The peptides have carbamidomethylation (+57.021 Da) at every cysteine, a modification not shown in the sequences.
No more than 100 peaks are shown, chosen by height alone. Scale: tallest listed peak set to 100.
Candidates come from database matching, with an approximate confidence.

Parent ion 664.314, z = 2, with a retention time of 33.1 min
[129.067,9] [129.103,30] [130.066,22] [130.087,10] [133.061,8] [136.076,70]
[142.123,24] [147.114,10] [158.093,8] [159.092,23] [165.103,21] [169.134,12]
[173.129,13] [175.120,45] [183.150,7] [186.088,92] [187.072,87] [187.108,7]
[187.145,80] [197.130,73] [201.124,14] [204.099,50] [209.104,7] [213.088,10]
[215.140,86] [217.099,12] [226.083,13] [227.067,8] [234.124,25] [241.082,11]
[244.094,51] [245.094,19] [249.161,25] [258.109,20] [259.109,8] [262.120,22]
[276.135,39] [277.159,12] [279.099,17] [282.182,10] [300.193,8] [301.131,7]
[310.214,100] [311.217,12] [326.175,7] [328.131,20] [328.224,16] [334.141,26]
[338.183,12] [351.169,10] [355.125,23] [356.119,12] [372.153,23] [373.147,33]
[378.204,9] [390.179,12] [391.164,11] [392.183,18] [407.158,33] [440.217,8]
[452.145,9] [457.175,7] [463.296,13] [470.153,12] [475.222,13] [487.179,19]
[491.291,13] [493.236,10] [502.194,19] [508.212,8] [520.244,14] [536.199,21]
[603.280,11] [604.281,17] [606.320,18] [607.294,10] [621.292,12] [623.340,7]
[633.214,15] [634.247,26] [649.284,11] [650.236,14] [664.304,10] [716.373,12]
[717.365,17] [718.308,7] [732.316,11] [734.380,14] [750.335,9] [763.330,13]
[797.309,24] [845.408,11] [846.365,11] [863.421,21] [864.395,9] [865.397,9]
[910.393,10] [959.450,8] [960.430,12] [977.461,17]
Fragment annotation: 136.076 (immonium Y), 186.088 (y(2)-H2O), 187.072 (y(2)-NH3), 187.145 (a(2)), 197.130 (b(2)-H2O), 204.099 (y(2)), 215.140 (b(2)), 310.214 (b(3)-H2O), 311.217 (b(3)-H2O iso1), 328.224 (b(3)), 334.141 (y(3)-NH3), 351.169 (y(3)), 372.153 (int QEN), 378.204 (int TIY), 390.179 (int NFQ), 391.164 (int ENF), 392.183 (int IYD), 407.158 (int YDQ), 463.296 (a(4)), 487.179 (int DQEN), 491.291 (b(4)), 493.236 (int TIYD), 520.244 (int IYDQ), 536.199 (int YDQE), 606.320 (b(5)), 716.373 (b(6)-H2O), 734.380 (b(6)), 845.408 (b(7)-H2O), 863.421 (b(7)), 959.450 (b(8)-H2O), 960.430 (b(8)-NH3), 977.461 (b(8))
Call: ITIYDQENFQG
ID confidence: 0.99
Modified residues: none | Calculated monoisotopic mass: 1326.6092 Da | Backbone bonds with an ion: 8 of 10 | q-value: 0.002 | From protein: Beta-crystallin A3 (CRYBA1, P05813) | Position in protein: 33-43 | Precursor neutral mass: 1326.613 Da | Specificity: one end was not made by the enzyme | Order not fixed by the main ion series: I1-T2, Q10-G11

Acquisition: Sampled organism(s): Homo sapiens. Conditions of this sample: material: lens fiber cells; extract: urea-insoluble fraction. Digestion of the proteins employed trypsin. Instrument: Q Exactive (fragmentation by HCD).